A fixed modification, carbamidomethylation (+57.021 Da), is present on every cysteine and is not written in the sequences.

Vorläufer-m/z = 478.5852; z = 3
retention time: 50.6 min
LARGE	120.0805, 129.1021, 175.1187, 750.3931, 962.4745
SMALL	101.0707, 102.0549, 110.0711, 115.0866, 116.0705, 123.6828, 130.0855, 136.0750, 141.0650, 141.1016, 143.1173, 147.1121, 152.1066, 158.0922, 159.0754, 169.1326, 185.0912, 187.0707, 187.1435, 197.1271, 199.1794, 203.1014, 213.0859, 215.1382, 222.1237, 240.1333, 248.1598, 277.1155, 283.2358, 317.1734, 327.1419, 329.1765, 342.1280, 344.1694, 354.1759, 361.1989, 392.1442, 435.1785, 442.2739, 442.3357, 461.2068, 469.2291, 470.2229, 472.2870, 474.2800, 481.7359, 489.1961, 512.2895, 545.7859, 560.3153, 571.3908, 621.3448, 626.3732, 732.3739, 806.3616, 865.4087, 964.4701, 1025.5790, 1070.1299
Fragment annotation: 175.12: y1 +R; 361.20: y2 +W; 474.28: y3 +I; 621.34: y4 +F; 750.39: y5 +E; 865.41: y6 +D; 962.47: y7 +P; 481.74: y7++; 545.79: y8++ +K; 215.14: b2 +LT; 158.09: y1-NH3; 344.17: y2-NH3; 732.37: y5-H2O; 197.13: b2-H2O; 187.14: a2; 185.09: internal PD-CO; 213.09: internal PD; 277.12: internal EF; 342.13: internal PDE; 392.14: internal DEF; 470.22: internal EKPD; 489.20: internal PDEF; 102.05: immonium E; 120.08: immonium F
Candidate peptides:
#1 LTEKPDEFIWR | 99%
Modified residues: none | Molecular formula: C67H100N16O19 | Monoisotopic mass: 1432.7351 Da | Precursor mass error: -0.9 ppm | Bond coverage: 9 of 10 | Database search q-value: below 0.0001 | Protein match: Signal peptide peptidase SppA, 67K type (HMPREF9195_01271, A0AA87TF01) | Measured neutral mass: 1432.734 Da | Order taken from the database: L1-T2

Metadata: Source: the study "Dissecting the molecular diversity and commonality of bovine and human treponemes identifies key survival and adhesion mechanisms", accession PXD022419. Experimental condition: material: cell pellet. Digestion enzyme: trypsin. Mass spectrometer used: Q Exactive.